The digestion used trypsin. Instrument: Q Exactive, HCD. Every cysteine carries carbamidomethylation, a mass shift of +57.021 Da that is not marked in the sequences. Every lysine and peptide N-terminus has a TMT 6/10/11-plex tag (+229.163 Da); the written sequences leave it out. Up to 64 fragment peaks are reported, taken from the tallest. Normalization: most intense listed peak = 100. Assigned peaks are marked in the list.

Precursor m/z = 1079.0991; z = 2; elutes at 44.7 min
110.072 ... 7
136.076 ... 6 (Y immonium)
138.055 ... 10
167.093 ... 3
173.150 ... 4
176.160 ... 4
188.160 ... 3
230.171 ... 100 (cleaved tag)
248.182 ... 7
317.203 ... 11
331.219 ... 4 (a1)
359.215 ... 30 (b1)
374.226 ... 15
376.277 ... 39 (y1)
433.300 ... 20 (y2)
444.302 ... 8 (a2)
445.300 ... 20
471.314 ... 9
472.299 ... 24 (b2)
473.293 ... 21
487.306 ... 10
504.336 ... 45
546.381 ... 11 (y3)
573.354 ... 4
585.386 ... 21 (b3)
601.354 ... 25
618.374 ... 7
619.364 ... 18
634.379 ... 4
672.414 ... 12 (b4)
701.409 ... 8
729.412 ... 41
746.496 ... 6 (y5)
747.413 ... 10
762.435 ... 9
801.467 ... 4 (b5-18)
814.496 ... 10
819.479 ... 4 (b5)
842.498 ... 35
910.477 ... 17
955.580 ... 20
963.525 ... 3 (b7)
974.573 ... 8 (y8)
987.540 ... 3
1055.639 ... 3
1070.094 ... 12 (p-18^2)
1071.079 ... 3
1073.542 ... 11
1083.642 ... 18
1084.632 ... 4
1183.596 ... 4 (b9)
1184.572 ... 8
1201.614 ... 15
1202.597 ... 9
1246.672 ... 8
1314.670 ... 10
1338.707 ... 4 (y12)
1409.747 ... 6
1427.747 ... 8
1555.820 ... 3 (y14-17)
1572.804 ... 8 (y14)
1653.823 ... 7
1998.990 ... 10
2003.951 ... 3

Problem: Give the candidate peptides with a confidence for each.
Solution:
- EIISFGSGYGGNSLLGK (90%)
Probable co-eluting peptide: SGVQQLIQYYQDQK [z=2] - 374.226: b2 | 473.293: b3 | 504.336: y2 | 601.354: b4 | 619.364: y3 | 729.412: b5 | 842.498: b6 | 910.477: y5 | 955.580: b7 | 1073.542: y6 | 1083.642: b8